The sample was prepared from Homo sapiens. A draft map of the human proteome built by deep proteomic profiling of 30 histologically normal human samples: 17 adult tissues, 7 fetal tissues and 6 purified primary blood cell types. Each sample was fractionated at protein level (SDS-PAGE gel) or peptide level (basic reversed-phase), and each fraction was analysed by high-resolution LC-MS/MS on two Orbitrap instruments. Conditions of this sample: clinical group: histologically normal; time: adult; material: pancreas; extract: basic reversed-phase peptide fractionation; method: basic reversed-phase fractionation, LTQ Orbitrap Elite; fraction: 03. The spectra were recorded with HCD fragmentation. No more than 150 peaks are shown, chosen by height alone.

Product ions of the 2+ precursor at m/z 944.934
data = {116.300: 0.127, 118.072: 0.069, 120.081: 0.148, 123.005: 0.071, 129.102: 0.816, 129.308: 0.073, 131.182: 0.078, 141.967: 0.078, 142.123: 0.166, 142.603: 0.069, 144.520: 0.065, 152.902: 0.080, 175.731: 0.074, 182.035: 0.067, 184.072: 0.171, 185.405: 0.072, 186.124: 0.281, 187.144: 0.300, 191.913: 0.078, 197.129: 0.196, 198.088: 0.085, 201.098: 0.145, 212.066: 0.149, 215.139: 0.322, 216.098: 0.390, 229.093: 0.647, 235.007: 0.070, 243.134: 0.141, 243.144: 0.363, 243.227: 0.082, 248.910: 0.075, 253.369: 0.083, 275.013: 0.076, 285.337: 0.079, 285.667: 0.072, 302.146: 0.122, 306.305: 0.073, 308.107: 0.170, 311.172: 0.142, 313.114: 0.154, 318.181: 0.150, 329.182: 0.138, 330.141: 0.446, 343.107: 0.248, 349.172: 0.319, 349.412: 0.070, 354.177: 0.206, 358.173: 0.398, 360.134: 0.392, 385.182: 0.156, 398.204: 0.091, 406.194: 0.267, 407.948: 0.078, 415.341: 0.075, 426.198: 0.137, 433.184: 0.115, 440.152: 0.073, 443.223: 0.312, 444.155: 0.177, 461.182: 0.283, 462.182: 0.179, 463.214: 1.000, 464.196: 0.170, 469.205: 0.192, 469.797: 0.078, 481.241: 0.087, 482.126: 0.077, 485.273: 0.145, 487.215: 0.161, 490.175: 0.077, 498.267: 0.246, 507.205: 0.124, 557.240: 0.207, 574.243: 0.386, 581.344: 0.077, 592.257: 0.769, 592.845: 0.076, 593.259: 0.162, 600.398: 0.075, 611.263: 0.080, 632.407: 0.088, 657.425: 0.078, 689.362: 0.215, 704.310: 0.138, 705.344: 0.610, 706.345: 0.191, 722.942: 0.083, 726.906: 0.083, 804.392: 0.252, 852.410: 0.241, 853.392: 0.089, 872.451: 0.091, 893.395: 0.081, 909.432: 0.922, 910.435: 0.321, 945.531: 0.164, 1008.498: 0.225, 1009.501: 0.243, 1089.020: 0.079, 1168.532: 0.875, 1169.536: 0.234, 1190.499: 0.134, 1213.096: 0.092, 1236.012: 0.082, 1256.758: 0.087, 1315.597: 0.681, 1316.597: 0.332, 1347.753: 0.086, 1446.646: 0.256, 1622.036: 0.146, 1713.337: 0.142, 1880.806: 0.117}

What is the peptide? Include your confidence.
ITNNMFC[Carbamidomethyl]VGFLEGGKDS (prob. 0.99)

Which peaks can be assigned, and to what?
m/z 120.08: Imm-F
m/z 186.12: internal-GK
m/z 187.14: a2+
m/z 197.13: b2-H2O+
m/z 198.09: internal-TN-H2O
m/z 201.10: internal-NN-CO
m/z 215.14: b2+
m/z 216.10: internal-TN
m/z 229.09: internal-NN
m/z 243.13: internal-LE
m/z 243.14: internal-GGK
m/z 308.11: internal-FC[Carbamidomethyl]
m/z 311.17: b3-H2O+
m/z 318.18: internal-GFL
m/z 329.18: b3+
m/z 330.14: internal-TNN
m/z 349.17: y3+
m/z 358.17: internal-GGKD
m/z 360.13: internal-NNM
m/z 406.19: y4+
m/z 426.20: b4-NH3+
m/z 443.22: b4+
m/z 461.18: internal-TNNM
m/z 462.18: internal-TNNM iso1
m/z 463.21: y5+
m/z 464.20: internal-FC[Carbamidomethyl]VG
m/z 507.21: internal-NNMF
m/z 557.24: b5-NH3+
m/z 574.24: y6-H2O+
m/z 592.26: y6+
m/z 593.26: y6+ iso1
m/z 704.31: b6-NH3+
m/z 705.34: y7+
m/z 706.35: y7+ iso1
m/z 852.41: y8+
m/z 909.43: y9+
m/z 910.44: y9+ iso1
m/z 1008.50: y10+
m/z 1009.50: y10+ iso1
m/z 1168.53: y11+
m/z 1169.54: y11+ iso1
m/z 1315.60: y12+
m/z 1316.60: y12+ iso1
m/z 1446.65: y13+